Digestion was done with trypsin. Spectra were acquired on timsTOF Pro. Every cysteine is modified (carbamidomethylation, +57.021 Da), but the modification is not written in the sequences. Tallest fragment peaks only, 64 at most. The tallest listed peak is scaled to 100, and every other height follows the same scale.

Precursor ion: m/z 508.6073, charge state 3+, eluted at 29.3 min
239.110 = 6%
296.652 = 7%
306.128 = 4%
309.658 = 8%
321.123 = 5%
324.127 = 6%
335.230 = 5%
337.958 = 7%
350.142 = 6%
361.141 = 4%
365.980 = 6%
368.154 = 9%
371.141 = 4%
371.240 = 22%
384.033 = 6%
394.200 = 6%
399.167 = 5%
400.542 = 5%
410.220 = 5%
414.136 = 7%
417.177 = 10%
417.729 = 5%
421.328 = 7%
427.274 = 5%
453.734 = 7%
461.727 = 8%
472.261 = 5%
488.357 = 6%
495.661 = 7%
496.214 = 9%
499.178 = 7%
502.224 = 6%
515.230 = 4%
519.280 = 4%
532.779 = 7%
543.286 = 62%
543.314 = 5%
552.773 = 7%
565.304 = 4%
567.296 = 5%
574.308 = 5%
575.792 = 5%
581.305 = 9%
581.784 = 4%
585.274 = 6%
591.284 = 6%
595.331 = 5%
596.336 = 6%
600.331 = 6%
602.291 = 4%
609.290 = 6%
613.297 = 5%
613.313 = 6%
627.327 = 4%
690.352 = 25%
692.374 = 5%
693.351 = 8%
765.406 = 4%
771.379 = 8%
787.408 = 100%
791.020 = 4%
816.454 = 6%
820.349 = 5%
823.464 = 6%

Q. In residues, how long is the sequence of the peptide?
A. 13 amino acid residues.

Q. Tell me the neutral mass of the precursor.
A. Subtract 1.00728 from the m/z and multiply the result by 3: 1522.800 Da.

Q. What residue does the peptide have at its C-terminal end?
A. Arginine (R)

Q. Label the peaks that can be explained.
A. 371.24 y(3); 543.29 y(5); 690.35 y(6); 787.41 y(7); 394.20 y(7) 2+; 239.11 b(2); 368.15 b(3); 496.21 b(4); 609.29 b(5); 417.73 b(7) 2+; 350.14 b(3)-H2O; 591.28 b(5)-H2O; 581.31 a(5); 417.18 PFGD internal; 613.30 PFGDVP internal

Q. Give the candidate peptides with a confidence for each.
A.
  HTEQLKPFGDVPR [99%]

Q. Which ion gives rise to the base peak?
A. m/z 787.408 is identified as y(7), representing the last 7 residues (PFGDVPR), charge 1+.

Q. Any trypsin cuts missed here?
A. It has none.

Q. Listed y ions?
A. y3, y5, y6 and y7.